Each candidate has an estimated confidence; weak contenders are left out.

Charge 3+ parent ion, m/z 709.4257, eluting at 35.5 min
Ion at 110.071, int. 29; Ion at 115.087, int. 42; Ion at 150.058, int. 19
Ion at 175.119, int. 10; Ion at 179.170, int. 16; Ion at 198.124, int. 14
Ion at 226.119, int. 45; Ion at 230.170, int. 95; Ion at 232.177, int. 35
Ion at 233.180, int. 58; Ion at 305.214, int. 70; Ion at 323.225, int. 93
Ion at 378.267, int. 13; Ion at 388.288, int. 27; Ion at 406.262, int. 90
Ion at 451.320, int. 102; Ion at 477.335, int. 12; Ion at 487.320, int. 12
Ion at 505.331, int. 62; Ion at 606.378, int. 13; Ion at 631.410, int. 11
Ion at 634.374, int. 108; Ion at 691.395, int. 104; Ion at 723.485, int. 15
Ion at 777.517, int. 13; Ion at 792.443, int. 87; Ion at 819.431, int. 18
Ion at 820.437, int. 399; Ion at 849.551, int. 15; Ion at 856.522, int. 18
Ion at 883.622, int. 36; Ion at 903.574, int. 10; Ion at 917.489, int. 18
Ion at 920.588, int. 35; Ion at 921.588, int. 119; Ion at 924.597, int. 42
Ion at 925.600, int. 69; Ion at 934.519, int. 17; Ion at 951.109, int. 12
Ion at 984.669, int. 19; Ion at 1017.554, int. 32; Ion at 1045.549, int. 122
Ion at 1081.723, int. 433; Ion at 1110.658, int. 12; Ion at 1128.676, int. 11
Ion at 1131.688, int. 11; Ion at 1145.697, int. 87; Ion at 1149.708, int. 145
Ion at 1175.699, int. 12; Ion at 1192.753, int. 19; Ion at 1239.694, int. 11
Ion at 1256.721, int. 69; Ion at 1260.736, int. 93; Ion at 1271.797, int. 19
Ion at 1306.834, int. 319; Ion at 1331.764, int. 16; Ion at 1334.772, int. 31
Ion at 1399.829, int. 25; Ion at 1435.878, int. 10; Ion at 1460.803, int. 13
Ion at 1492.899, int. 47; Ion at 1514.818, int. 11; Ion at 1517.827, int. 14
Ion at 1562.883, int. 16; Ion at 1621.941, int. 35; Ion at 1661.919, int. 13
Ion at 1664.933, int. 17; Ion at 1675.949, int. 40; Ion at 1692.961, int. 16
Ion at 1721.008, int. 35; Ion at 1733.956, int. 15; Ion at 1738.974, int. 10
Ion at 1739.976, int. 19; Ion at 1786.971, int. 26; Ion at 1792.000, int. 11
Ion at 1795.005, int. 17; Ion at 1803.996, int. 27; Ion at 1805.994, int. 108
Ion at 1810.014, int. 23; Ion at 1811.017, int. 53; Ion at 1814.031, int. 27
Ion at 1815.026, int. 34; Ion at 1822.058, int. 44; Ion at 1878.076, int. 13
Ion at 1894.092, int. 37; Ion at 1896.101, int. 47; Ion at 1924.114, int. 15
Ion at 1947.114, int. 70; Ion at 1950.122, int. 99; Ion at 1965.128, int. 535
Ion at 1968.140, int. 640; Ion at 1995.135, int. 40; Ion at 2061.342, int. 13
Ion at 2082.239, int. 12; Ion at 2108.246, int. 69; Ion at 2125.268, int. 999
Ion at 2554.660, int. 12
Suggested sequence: (+304.21)-TVEGEPQPTK(+304.21)K(+304.21)
Assignment confidence: 0.99
Other possibilities: none in contention
Molecular formula: C76[13C]21H163N17[15N]6O28 | Monoisotopic mass: 2125.2565 Da | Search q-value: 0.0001 | Organism: Rattus norvegicus | Precursor neutral mass: 2125.255 Da | Order not shown by the fragments: none
Peak annotations:
305.21,intact tag
378.27,a1
406.26,b1
451.32,y1
477.34,a2
487.32,b2-H2O
505.33,b2
606.38,a3
631.41,int PTK(+304.21)
634.37,b3
691.40,b4
792.44,a5
820.44,b5
856.52,int PQPTK(+304.21)
883.62,y2
917.49,b6
984.67,y3
1017.55,a7
1045.55,b7
1081.72,y4
1192.75,y5-NH3
1306.83,y6
1435.88,y7
1492.90,y8
1621.94,y9
1675.95,b10
1721.01,y10

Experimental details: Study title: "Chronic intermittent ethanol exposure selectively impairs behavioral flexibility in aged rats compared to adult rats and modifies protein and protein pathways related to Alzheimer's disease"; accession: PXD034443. This one is from Rattus norvegicus. Sample conditions: material: hippocampus; time: aged (70 weeks old at start); tmt mix: ethanol gavage and water gavage rats; fraction: 3. Digestion enzyme: trypsin. Note that the instrument was Q Exactive HF.